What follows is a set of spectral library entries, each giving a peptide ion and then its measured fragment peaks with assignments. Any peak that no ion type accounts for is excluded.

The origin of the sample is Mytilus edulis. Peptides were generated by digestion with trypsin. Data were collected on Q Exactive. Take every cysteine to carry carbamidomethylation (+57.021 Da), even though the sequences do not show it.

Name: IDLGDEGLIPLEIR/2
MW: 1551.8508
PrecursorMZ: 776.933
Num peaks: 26
175.1186 81 y1
201.1227 109 a2
211.1433 19 internal IP
229.1178 204 b2
245.0759 29 internal DE
286.1387 101 internal DLG
288.2018 166 y2
302.0972 49 internal GDE
340.1852 64 internal PLE
401.1645 47 internal DLGD
415.1813 48 internal LGDE
417.2439 37 y3
610.3549 90 y5-NH3
627.3805 999 y5
682.3047 42 b7-H2O
700.3123 86 b7
740.4650 338 y6
795.3848 31 b8-H2O
813.3982 38 b8
853.5521 94 y7
910.5698 494 y8
1021.6010 47 y9-H2O
1039.6124 247 y9
1154.6364 151 y10
1211.6582 355 y11
1324.7374 94 y12
Confidence in the match: 99%

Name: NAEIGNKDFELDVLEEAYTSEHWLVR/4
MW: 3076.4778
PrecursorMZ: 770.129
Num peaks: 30
215.1382 235 internal EI-CO
243.1329 285 internal EI
259.0912 133 internal EE
274.1869 134 y2
315.1292 643 b3
330.1276 143 internal EEA
387.2697 173 y3
514.2676 244 y8²⁺
573.3494 317 y4
595.7993 147 y9²⁺
596.3005 184 y9²⁺ iso1
631.3145 152 y10²⁺
686.8322 118 y11-H2O²⁺
710.4105 487 y5
751.3592 146 y12-H2O²⁺
760.3594 196 y12²⁺
760.8619 322 y12²⁺ iso1
816.9036 183 y13²⁺
817.3986 216 y13²⁺ iso1
817.9031 239 y13²⁺ iso2
839.4543 243 y6
926.4807 659 y7
1027.5319 999 y8
1118.5131 189 b10
1190.5958 675 y9
1261.6268 495 y10
1346.6226 246 b12
1390.6755 345 y11
1519.7155 277 y12
1520.7205 287 y12 iso1
Confidence in the match: 99%

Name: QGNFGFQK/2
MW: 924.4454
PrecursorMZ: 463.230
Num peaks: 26
84.0446 591 immonium Q-NH3
84.0809 474 immonium K-NH3
87.0554 120 immonium N
101.0708 372 a1
120.0805 999 immonium F
129.1018 614 y1-H2O
130.0857 348 y1-NH3
147.1122 407 y1
168.0757 162 b2-H2O
169.0599 244 b2-NH3
177.1010 90 internal FG-CO
205.0964 93 internal FG
240.1328 159 y4²⁺
257.1603 157 y2-H2O
258.1436 454 y2-NH3
275.1702 118 y2
282.1183 97 b3-H2O
283.1023 495 b3-NH3
422.2371 135 y3
429.1835 89 b4-H2O
454.2228 204 precursor-H2O²⁺
479.2601 434 y4
486.2075 279 b5-H2O
487.1940 109 b5-NH3
626.3250 138 y5
633.2734 148 b6-H2O
Confidence in the match: 99%